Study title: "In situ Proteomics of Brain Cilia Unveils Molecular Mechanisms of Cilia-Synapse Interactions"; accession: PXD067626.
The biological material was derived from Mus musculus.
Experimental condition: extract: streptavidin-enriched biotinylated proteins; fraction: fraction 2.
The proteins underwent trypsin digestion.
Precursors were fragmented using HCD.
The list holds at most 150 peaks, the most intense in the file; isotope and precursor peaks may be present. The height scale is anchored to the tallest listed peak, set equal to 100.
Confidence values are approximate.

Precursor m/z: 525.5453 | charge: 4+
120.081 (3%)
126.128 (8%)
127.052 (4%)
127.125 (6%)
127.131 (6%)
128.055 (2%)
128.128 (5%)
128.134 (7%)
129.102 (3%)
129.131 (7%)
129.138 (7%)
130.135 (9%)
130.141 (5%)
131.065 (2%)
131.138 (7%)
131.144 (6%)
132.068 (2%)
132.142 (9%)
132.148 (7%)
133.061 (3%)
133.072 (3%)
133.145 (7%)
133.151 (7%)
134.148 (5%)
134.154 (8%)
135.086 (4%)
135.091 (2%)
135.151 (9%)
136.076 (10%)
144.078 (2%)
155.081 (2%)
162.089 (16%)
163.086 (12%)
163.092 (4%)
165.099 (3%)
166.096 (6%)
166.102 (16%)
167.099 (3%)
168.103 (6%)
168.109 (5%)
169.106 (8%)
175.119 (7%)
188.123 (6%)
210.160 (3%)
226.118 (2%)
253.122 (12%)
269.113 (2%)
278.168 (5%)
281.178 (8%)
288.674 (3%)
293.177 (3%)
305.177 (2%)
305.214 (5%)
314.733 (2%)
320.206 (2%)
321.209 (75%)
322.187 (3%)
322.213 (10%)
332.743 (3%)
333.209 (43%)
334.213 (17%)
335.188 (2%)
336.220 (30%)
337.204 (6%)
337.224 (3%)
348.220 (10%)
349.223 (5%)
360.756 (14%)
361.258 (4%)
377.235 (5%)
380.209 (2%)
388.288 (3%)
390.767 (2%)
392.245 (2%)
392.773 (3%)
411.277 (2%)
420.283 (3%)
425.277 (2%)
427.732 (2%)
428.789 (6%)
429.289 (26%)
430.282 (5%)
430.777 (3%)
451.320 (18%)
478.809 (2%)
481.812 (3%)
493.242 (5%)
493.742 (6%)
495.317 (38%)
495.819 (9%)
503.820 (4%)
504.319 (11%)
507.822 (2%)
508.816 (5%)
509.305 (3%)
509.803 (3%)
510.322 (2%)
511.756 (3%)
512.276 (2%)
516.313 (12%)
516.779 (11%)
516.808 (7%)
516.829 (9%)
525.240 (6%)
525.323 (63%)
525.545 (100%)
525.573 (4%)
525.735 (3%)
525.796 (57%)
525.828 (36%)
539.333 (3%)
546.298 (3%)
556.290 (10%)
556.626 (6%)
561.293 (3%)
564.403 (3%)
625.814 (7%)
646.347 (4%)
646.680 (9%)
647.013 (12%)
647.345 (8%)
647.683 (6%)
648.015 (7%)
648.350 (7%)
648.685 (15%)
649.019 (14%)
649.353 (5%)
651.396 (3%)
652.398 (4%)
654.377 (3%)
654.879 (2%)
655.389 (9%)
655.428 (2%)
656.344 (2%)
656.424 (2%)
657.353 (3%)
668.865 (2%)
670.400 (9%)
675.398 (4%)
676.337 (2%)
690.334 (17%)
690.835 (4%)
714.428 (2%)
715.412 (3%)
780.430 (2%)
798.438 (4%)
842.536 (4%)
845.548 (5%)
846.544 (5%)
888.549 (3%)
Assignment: (tmtpro)-RDSETEVEELRK(tmtpro) (fairly high, 90%)
Modified residues: a TMTpro tag on the N-terminus and a TMTpro tag on K12 | Calculated monoisotopic mass: 2098.1515 Da | Precursor error: +0.3 ppm | Matched intensity: 30% | Protein match: Oxidation resistance protein 1 (Oxr1, Q4KMM3) | Protein positions: 486-497 | Protein's organism: Mus musculus
Fragment ions: 451.32 = y1 +K(tmtpro), 360.76 = y3(2+) +LR, 425.28 = y4(2+) +E, 539.33 = y6(2+) +VE, 654.38 = y8(2+) +TE, 288.67 = b2(2+) +(tmtpro)-RD, 511.76 = b6(2+), 561.29 = b7(2+) +V, 625.81 = b8(2+) +E, 690.33 = b9(2+) +E, 646.35 = b3-NH3, 525.55 = prec(4+), 305.21 = tag ion, 126.13 = reporter, 127.13 = reporter, 127.13 = reporter, 128.13 = reporter, 128.13 = reporter, 129.13 = reporter, 129.14 = reporter, 130.14 = reporter, 130.14 = reporter, 131.14 = reporter, 131.14 = reporter, 132.14 = reporter, 132.15 = reporter, 133.15 = reporter, 133.15 = reporter, 134.15 = reporter, 134.15 = reporter, 135.15 = reporter, 361.26 = y3(2+) iso1, 525.80 = prec(4+) iso1, 654.88 = y8(2+) iso1, 690.84 = b9(2+) iso1